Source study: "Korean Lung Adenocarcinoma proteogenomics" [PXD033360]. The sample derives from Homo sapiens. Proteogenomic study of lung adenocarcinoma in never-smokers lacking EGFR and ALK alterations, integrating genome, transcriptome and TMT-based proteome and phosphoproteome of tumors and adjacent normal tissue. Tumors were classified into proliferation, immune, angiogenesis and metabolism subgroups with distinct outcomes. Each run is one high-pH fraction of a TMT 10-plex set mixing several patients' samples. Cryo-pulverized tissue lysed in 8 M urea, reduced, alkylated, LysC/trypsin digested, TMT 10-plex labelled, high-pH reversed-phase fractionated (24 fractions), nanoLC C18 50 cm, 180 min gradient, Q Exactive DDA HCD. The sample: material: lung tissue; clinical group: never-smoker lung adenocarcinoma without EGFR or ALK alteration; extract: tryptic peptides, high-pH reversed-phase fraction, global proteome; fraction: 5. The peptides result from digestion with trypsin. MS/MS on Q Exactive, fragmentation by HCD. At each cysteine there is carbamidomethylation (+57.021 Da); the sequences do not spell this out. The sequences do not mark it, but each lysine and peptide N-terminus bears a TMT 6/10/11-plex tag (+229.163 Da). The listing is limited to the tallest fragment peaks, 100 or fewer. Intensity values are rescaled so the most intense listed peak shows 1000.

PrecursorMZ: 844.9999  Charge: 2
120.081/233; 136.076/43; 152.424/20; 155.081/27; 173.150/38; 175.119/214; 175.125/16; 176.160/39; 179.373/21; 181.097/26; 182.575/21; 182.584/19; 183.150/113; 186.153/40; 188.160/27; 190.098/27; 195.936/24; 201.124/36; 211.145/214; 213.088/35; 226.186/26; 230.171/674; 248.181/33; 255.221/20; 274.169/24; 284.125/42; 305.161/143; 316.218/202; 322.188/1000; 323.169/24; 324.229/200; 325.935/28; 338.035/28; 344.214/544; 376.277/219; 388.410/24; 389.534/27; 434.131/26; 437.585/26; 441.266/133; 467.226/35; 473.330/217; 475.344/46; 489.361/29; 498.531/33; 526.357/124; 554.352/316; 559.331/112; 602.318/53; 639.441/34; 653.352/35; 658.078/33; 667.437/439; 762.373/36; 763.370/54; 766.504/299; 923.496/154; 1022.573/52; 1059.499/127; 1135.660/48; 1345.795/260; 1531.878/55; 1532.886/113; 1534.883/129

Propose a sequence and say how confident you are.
{"NPLLVPLLYDFR": "very strong"}

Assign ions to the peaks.
Imm-F 120.08; Imm-Y 136.08; y1 175.12; int(PL-CO) 183.15; int(PL) 211.15; whole tag 230.17; y2-NH3 305.16; a1 316.22; y2 322.19; int(PLL) 324.23; b1 344.21; b2 441.27; a3 526.36; b3 554.35; y9-H2O^2 559.33; int(PLLYD) 602.32; a4 639.44; b4 667.44; b5 766.50; y7 923.50; y8 1022.57; y9 1135.66; y11 1345.80